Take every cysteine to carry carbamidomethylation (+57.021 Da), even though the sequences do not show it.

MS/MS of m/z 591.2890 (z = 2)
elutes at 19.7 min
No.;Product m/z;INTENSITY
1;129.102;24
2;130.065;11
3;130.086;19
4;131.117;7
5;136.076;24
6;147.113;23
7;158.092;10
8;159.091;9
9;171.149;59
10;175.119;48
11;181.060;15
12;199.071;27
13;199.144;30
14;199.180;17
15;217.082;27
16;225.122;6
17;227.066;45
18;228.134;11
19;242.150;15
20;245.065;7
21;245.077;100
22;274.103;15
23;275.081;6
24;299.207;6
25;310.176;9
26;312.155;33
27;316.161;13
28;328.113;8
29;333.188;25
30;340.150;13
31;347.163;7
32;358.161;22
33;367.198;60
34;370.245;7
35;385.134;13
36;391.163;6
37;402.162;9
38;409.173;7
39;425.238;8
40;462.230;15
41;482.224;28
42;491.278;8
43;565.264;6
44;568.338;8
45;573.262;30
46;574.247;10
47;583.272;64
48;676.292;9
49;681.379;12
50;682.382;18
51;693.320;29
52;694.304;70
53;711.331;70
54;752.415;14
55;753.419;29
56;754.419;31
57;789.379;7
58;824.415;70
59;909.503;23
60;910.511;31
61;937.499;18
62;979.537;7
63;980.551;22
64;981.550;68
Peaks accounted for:
m/z 147.113: y(1) +K
m/z 310.176: y(2) +Y
m/z 367.198: y(3) +G
m/z 482.224: y(4) +D
m/z 583.272: y(5) +T
m/z 711.331: y(6) +Q
m/z 824.415: y(7) +I
m/z 937.499: y(8) +I
m/z 245.077: b(2) +ED
m/z 358.161: b(3) +I
m/z 129.102: y(1)-H2O
m/z 130.086: y(1)-NH3
m/z 565.264: y(5)-H2O
m/z 693.320: y(6)-H2O
m/z 694.304: y(6)-NH3
m/z 347.163: y(6)-H2O²⁺
m/z 227.066: b(2)-H2O
m/z 340.150: b(3)-H2O
m/z 217.082: a(2)
m/z 242.150: internal IQ
m/z 274.103: internal TDG
m/z 402.162: internal QTDG
m/z 136.076: Y immonium
First choice: EDIIQTDGYK [99%]
Calculated monoisotopic mass: 1180.5612 Da | Share of listed intensity explained: 51% | Measured neutral mass: 1180.563 Da

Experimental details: Cleavage enzyme: trypsin. Mass spectrometer used: Q Exactive.